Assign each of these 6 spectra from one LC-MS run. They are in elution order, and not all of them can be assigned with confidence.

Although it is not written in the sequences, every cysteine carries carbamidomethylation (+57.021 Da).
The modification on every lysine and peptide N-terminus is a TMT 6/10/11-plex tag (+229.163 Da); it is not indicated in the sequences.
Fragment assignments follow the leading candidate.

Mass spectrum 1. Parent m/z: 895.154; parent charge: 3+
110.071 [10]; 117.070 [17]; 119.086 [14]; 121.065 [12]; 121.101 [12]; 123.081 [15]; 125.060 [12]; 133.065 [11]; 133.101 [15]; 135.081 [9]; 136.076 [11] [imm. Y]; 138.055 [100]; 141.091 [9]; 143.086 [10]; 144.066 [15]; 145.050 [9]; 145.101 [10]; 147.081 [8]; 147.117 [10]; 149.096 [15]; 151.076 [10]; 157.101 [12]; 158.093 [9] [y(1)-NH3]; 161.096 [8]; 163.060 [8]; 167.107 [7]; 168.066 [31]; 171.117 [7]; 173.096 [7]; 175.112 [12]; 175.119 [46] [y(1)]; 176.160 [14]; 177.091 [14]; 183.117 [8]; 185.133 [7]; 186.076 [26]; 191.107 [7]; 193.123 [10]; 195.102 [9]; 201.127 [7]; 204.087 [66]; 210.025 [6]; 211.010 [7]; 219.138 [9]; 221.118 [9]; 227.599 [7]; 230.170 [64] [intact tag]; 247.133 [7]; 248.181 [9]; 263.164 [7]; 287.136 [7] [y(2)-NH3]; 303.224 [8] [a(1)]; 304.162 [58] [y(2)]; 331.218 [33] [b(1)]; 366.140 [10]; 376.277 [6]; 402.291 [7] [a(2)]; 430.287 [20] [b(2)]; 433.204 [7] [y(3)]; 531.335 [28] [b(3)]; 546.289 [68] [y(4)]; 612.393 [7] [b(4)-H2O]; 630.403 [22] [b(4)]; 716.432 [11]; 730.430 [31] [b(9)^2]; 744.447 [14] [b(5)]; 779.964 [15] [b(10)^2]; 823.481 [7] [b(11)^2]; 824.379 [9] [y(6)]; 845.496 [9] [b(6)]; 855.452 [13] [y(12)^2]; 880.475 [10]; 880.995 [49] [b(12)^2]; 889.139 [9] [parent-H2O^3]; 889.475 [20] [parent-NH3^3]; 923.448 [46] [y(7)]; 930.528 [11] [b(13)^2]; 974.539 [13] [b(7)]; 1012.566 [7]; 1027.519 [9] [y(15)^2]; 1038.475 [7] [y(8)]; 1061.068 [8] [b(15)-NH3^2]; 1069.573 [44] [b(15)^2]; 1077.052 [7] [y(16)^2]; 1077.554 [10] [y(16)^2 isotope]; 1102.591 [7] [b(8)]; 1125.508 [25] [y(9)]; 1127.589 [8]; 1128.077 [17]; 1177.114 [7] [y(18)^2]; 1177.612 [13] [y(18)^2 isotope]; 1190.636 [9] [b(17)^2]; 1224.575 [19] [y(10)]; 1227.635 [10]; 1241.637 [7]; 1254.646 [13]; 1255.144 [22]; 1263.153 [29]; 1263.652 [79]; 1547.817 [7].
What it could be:
#1 TVTVNTEQKVSDVYDIEER (firm)
Modified residues: only the fixed ones; Source protein: Myosin light chain kinase, smooth muscle (Mylk, Q6PDN3); Protein positions: 1473-1491

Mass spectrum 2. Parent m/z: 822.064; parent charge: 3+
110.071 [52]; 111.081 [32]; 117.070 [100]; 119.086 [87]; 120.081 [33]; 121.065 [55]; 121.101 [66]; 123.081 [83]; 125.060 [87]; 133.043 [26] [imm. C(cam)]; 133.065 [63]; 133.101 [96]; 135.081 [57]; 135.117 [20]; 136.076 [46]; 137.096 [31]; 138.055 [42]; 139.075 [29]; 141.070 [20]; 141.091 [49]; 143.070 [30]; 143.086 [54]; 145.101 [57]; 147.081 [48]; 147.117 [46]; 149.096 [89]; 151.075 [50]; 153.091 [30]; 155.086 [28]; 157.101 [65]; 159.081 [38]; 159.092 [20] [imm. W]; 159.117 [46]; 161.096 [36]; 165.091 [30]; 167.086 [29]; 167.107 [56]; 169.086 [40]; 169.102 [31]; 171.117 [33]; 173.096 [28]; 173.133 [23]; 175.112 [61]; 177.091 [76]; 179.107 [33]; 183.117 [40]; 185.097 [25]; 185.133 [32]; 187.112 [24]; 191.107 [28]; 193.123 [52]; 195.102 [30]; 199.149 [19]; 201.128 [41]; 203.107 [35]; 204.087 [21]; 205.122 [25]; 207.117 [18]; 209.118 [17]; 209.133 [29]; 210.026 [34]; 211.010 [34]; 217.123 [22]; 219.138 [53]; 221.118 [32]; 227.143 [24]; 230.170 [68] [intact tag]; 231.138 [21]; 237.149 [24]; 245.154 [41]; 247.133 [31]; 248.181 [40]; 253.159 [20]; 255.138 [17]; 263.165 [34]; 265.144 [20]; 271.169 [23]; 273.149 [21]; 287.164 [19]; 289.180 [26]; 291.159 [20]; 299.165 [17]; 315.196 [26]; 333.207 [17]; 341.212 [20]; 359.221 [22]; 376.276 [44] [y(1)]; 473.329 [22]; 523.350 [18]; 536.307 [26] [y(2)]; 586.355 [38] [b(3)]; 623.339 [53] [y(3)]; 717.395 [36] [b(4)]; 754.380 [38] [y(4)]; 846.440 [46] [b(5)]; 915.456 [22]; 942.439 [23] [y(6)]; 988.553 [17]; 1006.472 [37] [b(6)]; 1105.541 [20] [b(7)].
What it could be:
#1 GLWMECVTQSTGMMSCK (good)
Modified residues: only the fixed ones; Source protein: Claudin-7 (Cldn7, Q9Z261); Protein positions: 49-65

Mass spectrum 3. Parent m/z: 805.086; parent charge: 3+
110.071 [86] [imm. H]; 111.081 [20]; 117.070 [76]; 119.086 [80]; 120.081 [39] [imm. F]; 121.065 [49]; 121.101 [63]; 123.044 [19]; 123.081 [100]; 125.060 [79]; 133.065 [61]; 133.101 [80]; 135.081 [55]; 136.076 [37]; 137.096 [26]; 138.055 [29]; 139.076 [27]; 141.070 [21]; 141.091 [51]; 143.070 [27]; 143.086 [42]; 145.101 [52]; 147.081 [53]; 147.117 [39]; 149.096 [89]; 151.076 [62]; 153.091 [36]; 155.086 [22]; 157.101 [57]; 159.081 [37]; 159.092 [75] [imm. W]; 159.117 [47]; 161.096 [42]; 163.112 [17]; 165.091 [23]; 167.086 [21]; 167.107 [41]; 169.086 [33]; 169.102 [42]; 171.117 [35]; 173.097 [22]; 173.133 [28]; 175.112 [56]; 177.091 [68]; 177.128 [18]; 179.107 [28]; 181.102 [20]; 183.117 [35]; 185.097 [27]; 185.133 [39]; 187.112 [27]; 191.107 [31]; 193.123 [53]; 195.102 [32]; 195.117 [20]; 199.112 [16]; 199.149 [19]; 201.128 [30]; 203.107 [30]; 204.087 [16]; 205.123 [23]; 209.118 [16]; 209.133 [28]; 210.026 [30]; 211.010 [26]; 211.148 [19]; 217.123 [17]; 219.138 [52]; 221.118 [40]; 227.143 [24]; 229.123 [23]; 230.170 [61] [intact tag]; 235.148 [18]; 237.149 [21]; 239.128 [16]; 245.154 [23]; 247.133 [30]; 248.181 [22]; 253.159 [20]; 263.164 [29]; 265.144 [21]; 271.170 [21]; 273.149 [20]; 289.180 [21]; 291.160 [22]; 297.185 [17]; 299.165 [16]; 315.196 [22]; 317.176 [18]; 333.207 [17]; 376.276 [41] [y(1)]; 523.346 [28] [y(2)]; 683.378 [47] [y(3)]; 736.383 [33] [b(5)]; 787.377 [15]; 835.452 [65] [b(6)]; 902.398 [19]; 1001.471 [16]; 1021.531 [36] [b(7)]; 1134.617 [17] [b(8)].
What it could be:
#1 GQSFSVWIICEGHCFK (good)
Modified residues: only the fixed ones; Source protein: Galectin-9 (Lgals9, O08573); Protein positions: 301-316

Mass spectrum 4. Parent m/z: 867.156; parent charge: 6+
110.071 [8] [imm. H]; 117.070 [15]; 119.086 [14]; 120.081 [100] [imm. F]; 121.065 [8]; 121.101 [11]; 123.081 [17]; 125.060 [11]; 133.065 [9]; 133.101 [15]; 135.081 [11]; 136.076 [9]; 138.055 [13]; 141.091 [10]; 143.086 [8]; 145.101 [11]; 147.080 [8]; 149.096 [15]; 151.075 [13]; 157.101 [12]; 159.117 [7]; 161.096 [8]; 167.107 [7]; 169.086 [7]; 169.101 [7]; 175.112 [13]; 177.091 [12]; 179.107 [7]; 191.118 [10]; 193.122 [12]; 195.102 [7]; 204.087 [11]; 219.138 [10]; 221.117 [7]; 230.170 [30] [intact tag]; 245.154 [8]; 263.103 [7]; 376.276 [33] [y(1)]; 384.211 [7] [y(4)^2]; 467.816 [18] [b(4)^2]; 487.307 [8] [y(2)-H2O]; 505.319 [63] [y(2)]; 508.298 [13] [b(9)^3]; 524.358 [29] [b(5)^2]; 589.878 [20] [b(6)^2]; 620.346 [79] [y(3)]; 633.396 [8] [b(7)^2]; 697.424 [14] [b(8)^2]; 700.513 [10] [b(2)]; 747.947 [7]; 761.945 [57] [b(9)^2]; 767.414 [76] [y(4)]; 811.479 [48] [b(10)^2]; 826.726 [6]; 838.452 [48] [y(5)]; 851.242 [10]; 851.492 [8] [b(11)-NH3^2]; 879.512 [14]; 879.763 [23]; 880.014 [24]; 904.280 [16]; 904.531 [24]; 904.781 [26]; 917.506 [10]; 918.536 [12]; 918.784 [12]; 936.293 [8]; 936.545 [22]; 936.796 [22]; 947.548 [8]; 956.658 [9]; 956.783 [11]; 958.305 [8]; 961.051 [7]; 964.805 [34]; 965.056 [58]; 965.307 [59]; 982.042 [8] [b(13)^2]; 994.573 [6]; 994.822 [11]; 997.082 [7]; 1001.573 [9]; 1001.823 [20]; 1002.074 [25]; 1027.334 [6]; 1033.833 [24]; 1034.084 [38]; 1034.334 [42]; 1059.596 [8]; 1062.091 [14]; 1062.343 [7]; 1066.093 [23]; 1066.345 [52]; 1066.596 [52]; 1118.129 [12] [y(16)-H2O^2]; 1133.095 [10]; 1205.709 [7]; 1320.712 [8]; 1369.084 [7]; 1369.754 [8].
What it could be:
#1 IKPHLMSQEVPEDWDKQPVKVLVGANFEEVAFDEK (good)
Modified residues: only the fixed ones; Source protein: Protein disulfide-isomerase (P4hb, P09103); Protein positions: 353-387

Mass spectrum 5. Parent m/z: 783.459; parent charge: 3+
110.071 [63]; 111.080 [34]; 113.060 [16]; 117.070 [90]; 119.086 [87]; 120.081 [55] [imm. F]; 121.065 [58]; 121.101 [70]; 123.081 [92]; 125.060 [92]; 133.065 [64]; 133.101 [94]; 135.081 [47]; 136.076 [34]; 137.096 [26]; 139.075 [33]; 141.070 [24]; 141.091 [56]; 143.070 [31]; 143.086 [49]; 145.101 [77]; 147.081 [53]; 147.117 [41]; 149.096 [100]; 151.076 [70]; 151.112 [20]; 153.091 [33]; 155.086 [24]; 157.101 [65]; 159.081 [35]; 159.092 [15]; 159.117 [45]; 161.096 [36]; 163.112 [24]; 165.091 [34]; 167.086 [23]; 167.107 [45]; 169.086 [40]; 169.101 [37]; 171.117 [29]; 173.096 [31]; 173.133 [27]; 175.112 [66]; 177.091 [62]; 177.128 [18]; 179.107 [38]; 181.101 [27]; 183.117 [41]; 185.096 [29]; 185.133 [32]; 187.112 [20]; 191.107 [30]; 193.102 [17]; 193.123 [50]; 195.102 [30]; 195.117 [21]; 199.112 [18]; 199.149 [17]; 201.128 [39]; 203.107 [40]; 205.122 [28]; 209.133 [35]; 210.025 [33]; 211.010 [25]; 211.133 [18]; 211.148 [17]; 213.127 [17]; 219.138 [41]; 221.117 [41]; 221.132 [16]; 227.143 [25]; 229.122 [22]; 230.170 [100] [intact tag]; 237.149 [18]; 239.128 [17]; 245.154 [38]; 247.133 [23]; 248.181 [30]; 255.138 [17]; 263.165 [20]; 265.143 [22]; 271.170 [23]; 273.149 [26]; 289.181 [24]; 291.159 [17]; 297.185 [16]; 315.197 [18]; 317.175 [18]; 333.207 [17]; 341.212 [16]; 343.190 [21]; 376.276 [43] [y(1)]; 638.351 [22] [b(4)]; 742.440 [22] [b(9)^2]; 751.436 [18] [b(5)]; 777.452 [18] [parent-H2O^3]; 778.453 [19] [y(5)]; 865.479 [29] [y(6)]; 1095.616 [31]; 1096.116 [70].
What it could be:
#1 GFGFILFKDSSSVEK (good)
Modified residues: only the fixed ones; Source protein: Heterogeneous nuclear ribonucleoprotein A/B (Hnrnpab, Q99020); Protein positions: 117-131

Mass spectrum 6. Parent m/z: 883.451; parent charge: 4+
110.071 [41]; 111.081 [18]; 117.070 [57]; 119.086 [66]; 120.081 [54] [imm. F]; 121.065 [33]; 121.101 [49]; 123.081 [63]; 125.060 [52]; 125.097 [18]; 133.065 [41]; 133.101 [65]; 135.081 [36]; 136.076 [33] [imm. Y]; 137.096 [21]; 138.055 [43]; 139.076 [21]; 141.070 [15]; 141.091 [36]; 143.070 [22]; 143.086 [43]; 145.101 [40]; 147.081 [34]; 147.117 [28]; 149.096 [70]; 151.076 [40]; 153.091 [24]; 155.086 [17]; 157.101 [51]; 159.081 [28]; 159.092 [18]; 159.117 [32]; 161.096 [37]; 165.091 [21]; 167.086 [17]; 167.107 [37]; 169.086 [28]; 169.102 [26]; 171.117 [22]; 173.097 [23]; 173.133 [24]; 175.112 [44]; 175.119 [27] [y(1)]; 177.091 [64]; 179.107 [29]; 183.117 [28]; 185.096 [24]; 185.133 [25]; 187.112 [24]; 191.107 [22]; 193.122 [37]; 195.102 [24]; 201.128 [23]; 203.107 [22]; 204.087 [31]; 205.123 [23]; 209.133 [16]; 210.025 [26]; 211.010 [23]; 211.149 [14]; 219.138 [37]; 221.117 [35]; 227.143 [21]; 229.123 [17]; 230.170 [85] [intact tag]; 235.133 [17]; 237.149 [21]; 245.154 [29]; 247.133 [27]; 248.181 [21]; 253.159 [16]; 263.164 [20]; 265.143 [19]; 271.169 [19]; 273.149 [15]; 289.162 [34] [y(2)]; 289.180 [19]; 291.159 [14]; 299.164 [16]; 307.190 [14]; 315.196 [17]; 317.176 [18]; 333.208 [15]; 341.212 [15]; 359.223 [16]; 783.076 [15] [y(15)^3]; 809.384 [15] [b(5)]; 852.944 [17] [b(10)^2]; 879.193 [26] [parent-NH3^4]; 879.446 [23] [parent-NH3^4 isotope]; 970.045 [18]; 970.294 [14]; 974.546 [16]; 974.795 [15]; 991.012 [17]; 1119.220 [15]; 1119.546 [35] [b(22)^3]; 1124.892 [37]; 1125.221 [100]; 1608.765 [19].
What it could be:
#1 NCFASVFEKYFQFQEEGKEGENR (tentative)

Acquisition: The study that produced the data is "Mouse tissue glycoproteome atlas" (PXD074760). The sample comes from Mus musculus. Sample conditions: strain: C57BL/6N; material: small intestine; extract: glycopeptide enriched (ZIC-HILIC); sex: 5 male and 5 female mice plus pooled reference in one TMT set. The digest was prepared with trypsin. For these measurements the instrument was Orbitrap Exploris 240 and fragmentation was done by HCD.